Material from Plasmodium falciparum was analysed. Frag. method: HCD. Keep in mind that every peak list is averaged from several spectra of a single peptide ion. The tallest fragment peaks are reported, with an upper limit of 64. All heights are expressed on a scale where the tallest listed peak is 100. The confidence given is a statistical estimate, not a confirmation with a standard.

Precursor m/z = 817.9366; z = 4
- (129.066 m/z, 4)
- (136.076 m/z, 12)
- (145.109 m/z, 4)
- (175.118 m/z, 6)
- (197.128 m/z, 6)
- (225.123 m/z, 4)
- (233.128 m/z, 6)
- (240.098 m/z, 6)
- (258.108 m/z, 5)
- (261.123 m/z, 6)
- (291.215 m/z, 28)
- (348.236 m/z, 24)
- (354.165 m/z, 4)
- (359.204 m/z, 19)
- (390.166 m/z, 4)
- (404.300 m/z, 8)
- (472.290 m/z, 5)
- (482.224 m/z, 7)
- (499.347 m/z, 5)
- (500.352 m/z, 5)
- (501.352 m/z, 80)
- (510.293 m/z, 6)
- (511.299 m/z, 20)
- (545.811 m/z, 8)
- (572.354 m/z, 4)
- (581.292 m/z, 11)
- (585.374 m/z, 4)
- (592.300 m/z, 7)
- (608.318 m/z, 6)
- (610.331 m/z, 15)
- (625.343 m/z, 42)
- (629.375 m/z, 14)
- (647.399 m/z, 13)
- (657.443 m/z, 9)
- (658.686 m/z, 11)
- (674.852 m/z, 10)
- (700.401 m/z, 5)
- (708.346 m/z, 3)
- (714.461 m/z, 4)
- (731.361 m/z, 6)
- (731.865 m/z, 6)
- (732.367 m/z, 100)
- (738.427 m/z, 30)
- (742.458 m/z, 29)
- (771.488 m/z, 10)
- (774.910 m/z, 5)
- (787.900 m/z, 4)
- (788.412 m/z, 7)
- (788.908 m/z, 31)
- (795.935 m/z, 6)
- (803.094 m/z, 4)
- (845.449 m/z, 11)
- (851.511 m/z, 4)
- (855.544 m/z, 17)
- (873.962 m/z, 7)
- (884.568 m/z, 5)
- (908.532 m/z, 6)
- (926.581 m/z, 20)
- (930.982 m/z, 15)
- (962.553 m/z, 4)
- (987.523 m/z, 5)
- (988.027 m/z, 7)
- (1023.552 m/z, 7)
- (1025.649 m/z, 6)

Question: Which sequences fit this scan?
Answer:
1. (+144.10)-ETK(+144.10)PAFGAEEDIIGNLLC(+57.02)NGIINYGK(+144.10) [99%]

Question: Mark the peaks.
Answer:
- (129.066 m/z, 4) internal GA
- (136.076 m/z, 12) imm Y
- (145.109 m/z, 4) tag ion
- (175.118 m/z, 6) none
- (197.128 m/z, 6) none
- (225.123 m/z, 4) none
- (233.128 m/z, 6) none
- (240.098 m/z, 6) internal GAE-H2O
- (258.108 m/z, 5) internal GAE
- (261.123 m/z, 6) none
- (291.215 m/z, 28) y(1)
- (348.236 m/z, 24) y(2)
- (354.165 m/z, 4) none
- (359.204 m/z, 19) none
- (390.166 m/z, 4) none
- (404.300 m/z, 8) none
- (472.290 m/z, 5) none
- (482.224 m/z, 7) none
- (499.347 m/z, 5) none
- (500.352 m/z, 5) none
- (501.352 m/z, 80) none
- (510.293 m/z, 6) b(7)²⁺
- (511.299 m/z, 20) y(3)
- (545.811 m/z, 8) b(8)²⁺
- (572.354 m/z, 4) none
- (581.292 m/z, 11) none
- (585.374 m/z, 4) none
- (592.300 m/z, 7) none
- (608.318 m/z, 6) y(4)-NH3
- (610.331 m/z, 15) b(9)²⁺
- (625.343 m/z, 42) y(4)
- (629.375 m/z, 14) none
- (647.399 m/z, 13) b(3)
- (657.443 m/z, 9) none
- (658.686 m/z, 11) none
- (674.852 m/z, 10) b(10)²⁺
- (700.401 m/z, 5) none
- (708.346 m/z, 3) none
- (714.461 m/z, 4) none
- (731.361 m/z, 6) none
- (731.865 m/z, 6) none
- (732.367 m/z, 100) b(11)²⁺
- (738.427 m/z, 30) y(5)
- (742.458 m/z, 29) none
- (771.488 m/z, 10) none
- (774.910 m/z, 5) none
- (787.900 m/z, 4) none
- (788.412 m/z, 7) none
- (788.908 m/z, 31) b(12)²⁺
- (795.935 m/z, 6) none
- (803.094 m/z, 4) none
- (845.449 m/z, 11) b(13)²⁺
- (851.511 m/z, 4) y(6)
- (855.544 m/z, 17) none
- (873.962 m/z, 7) b(14)²⁺
- (884.568 m/z, 5) none
- (908.532 m/z, 6) y(7)
- (926.581 m/z, 20) none
- (930.982 m/z, 15) b(15)²⁺
- (962.553 m/z, 4) b(6)
- (987.523 m/z, 5) b(16)²⁺
- (988.027 m/z, 7) b(16)²⁺+i
- (1023.552 m/z, 7) none
- (1025.649 m/z, 6) none